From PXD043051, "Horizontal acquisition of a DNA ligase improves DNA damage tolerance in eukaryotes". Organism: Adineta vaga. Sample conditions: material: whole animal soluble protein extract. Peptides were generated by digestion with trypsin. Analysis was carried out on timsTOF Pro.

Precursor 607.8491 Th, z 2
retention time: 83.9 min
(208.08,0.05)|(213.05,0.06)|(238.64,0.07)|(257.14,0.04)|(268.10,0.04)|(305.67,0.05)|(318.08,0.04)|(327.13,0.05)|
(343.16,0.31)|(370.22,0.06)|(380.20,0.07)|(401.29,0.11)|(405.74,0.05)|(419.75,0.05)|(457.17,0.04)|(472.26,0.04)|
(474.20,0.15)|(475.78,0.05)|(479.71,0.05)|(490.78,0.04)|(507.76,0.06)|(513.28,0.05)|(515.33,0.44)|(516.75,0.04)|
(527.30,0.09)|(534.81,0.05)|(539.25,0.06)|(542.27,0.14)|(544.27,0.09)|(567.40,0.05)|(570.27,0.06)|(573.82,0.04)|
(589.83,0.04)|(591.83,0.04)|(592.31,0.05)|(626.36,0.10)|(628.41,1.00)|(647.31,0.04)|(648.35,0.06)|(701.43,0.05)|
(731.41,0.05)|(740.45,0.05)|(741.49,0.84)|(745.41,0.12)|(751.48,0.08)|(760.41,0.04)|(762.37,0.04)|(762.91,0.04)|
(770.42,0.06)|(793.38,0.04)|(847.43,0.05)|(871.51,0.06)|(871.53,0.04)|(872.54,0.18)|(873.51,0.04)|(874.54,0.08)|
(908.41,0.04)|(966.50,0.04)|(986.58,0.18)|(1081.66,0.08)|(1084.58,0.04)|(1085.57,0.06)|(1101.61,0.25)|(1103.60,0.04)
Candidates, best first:
#1 IDNMILNLLR (prob. 99%)
Modified residues: none | Theoretical neutral mass: 1213.6853 Da | Precursor error: -1.3 ppm | Matched intensity: 55% | Cleavages seen: 7 of 9 | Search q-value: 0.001 | Observed mass: 1213.684 Da | Order not fixed by the main ion series: L8-R10
Assigned peaks: 343.16 [b3], 401.29 [y3], 457.17 [b4-NH3], 474.20 [b4], 515.33 [y4], 570.27 [b5-NH3], 628.41 [y5], 741.49 [y6], 872.54 [y7], 986.58 [y8], 1084.58 [y9-NH3], 1101.61 [y9]